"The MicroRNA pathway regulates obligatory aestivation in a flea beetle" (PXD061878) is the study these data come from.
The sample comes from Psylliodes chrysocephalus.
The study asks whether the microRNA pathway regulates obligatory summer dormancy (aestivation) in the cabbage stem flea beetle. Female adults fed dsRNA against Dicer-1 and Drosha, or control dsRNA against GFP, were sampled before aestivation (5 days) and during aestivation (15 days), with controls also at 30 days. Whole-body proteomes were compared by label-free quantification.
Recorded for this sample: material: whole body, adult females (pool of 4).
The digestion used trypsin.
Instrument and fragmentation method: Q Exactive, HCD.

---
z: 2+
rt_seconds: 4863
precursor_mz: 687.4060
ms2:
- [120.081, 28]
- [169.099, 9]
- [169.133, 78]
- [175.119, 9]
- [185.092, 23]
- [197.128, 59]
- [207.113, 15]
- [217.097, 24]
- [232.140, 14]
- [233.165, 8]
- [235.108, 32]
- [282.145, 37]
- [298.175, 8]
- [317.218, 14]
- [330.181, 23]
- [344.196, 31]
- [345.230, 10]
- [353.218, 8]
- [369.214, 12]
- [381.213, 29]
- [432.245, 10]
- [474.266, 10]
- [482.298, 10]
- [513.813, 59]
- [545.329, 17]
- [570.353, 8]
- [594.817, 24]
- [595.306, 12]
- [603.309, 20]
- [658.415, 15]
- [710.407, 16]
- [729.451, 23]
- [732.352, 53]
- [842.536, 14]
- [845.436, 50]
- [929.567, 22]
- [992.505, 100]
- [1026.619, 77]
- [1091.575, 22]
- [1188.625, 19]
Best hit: FSLPSLAILDLGK
Posterior probability: 99%
Also possible: none close
Mods: none | Molecular formula: C65H108N14O18 | Calculated monoisotopic mass: 1372.7966 Da | Mass error: +0.6 ppm | Explained intensity: 39% | Bonds covered: 9 of 12 | Protein: Insulin-like growth factor-binding protein complex acid labile subunit (PSYICH_LOCUS2469, A0A9P0CKG2) | Location: 344-356 | Protein's organism: Psylliodes chrysocephalus | Precursor neutral mass: 1372.797 Da | Order not shown by the fragments: F1-S2, L11-K13
Fragment annotation: [(317.218, "y3"), (432.245, "y4"), (545.329, "y5"), (658.415, "y6"), (729.451, "y7"), (842.536, "y8"), (929.567, "y9"), (1026.619, "y10"), (513.813, "y10^2+"), (570.353, "y11^2+"), (235.108, "b2"), (217.097, "b2-H2O"), (330.181, "b3-H2O"), (207.113, "a2"), (298.175, "int(SLP)"), (369.214, "int(PSLA)"), (482.298, "int(PSLAI)"), (120.081, "F immonium")]